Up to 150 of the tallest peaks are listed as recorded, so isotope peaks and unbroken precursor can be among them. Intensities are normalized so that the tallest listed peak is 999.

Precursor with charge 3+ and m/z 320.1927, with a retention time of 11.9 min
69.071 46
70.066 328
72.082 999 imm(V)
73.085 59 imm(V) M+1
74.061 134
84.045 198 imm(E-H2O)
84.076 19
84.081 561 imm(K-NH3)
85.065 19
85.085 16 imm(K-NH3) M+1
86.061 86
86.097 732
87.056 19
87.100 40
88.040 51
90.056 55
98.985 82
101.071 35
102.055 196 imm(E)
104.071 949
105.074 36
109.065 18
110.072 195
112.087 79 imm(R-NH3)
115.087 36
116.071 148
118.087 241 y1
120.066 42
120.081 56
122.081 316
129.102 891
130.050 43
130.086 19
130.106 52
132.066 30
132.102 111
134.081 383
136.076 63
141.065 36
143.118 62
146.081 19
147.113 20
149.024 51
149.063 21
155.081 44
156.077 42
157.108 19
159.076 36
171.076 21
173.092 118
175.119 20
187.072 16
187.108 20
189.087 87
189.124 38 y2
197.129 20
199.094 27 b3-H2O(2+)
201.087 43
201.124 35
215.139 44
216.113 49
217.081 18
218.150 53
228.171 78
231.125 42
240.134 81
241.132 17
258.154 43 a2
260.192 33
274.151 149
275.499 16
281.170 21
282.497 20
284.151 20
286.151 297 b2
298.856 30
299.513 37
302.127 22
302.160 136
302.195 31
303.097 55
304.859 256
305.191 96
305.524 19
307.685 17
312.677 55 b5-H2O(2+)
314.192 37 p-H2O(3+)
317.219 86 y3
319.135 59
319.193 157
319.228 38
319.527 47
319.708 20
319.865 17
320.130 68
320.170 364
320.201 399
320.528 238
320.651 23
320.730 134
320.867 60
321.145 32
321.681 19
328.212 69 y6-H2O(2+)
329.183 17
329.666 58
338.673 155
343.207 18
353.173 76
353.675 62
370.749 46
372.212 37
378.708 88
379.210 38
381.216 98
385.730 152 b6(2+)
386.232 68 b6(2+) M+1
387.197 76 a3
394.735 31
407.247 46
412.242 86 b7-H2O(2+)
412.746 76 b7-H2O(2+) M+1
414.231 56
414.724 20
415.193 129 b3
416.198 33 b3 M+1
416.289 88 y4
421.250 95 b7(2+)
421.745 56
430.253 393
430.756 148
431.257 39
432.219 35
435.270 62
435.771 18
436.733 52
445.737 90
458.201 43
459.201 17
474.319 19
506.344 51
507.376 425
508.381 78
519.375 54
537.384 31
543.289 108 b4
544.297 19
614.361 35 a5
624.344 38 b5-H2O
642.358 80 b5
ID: REEKVKAV
Reliability: strong, 90%
Modified residues: none
Calculated monoisotopic mass: 957.5607 Da
Mass error: -4.6 ppm
Matched intensity: 27%
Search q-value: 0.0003
Taxon: Homo sapiens
Order not shown by the fragments: R1-E2

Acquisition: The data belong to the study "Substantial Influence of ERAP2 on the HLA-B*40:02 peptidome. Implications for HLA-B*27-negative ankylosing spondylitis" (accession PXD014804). Organism of origin: Homo sapiens. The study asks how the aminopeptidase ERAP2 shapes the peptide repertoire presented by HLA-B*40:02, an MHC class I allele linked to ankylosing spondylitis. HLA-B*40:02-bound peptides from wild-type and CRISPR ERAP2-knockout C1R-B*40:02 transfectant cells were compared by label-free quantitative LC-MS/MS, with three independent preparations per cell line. Sample conditions: strain: HMy2.C1R transfected with HLA-B*40:02; material: B lymphoblastoid cells; extract: HLA class I-bound peptides (W6/32 immunoaffinity, acid elution). The peptides under study were measured in the absence of a protease digestion step. For these measurements the instrument was Q Exactive and fragmentation was done by HCD.